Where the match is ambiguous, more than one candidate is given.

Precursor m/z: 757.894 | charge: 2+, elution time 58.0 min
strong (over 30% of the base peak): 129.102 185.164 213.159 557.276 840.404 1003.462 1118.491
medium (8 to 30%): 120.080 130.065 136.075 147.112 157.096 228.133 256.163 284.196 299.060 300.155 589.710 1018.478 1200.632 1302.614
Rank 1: IVALDYPWGPNNR (99%)
Elemental formula: C70H103N19O19 | Cleavages seen: 6 of 12 | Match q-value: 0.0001 | From protein: Serine/threonine-protein kinase PKH3 (PKH3, Q03306) | Position in protein: 242-254 | Neutral mass: 1513.773 Da | Order taken from the database: I1-V2, P7-W8, G9-R13
Identified fragments: 840.404 -> y7, 185.164 -> a2, 1003.462 -> y8, 213.159 -> b2, 1118.491 -> y9, 557.276 -> y5, 1302.614 -> y11, 136.075 -> imm. Y, 284.196 -> b3, 300.155 -> int ALD

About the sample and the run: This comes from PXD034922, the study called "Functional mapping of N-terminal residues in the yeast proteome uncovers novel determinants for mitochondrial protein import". Material from Saccharomyces cerevisiae was analysed. Recorded for this sample: strain: BY4741; material: cells; genotype: ARD1-protein A tagged; treatment: bait Ard1p (NatA); extract: IgG affinity purification of translating ribosomes (sel-TRAP). Proteins were subjected to digestion with trypsin. Instrument and fragmentation method: Q Exactive, HCD.